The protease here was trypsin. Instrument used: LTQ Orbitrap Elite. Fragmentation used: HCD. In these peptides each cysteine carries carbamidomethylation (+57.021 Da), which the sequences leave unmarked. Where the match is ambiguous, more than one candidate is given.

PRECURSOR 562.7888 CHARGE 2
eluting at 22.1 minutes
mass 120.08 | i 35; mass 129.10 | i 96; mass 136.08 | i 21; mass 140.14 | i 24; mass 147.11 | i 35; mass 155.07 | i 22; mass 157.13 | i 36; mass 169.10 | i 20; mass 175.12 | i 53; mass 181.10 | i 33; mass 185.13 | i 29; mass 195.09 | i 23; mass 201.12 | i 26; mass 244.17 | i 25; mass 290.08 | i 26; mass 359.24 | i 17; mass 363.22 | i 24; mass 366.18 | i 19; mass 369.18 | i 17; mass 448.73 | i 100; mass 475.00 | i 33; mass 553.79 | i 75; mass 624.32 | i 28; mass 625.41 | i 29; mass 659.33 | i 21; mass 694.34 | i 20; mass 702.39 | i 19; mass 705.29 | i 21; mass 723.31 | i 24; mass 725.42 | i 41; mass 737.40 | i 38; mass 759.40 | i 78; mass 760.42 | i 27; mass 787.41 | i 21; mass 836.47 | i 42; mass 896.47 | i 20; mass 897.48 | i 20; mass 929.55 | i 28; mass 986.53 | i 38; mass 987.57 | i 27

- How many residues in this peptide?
  The peptide is 10 residues long.

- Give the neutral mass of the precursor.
  (m/z − 1.00728) × 2 = 1123.563 Da.

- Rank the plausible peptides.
  EVHGIDDALR
Confidence in the match: confident, 99%
Alternatives: none

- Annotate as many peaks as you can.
  y(1) (175.12); a(2) (201.12); y(3) (359.24); b(3) (366.18); y(8)^2+ (448.73); precursor-H2O^2+ (553.79); y(6) (702.39); y(7) (759.40); y(8) (896.47); y(8) 13C (897.48)

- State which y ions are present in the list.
  y1, y3, y6, y7 and y8.

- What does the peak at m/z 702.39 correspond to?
  That's y(6) at m/z 702.39, in other words the last 6 residues (IDDALR), charge 1+.